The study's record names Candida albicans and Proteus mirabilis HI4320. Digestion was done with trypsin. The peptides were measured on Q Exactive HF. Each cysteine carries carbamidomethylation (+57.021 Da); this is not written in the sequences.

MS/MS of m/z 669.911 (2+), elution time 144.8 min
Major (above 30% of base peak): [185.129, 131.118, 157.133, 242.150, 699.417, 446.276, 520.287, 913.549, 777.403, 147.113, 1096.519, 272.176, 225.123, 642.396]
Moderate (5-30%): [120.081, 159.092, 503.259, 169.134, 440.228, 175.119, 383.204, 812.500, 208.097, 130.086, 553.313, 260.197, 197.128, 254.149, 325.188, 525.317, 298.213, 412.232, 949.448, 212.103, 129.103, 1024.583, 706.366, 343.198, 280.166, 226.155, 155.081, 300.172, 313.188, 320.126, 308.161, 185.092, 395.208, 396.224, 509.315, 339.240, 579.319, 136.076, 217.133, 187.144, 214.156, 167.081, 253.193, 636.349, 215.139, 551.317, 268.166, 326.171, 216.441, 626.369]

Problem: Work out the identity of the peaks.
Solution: 147.113 is y1 +K; 260.197 is y2 +I; 446.276 is y3 +W; 642.396 is y5 +PV; 699.417 is y6 +G; 812.500 is y7 +L; 913.549 is y8 +T; 185.129 is b2 +LA; 298.213 is b3 +L; 129.103 is y1-H2O; 130.086 is y1-NH3; 1024.583 is y9-NH3; 157.133 is a2; 254.149 is int GPV; 268.166 is int LGP; 313.188 is int ALQ; 325.188 is int LQT-H2O; 343.198 is int LQT; 440.228 is int GPVW; 159.092 is imm. W

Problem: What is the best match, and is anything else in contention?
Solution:
  LALQTLGPVWIK	0.99
Probably co-isolated: LQFGDAWPFTR/2 at m/z 669.34, with 175.119 is y1; 242.150 is b2; 520.287 is y4; 706.366 is y5; 777.403 is y6; 949.448 is y8; 1096.519 is y9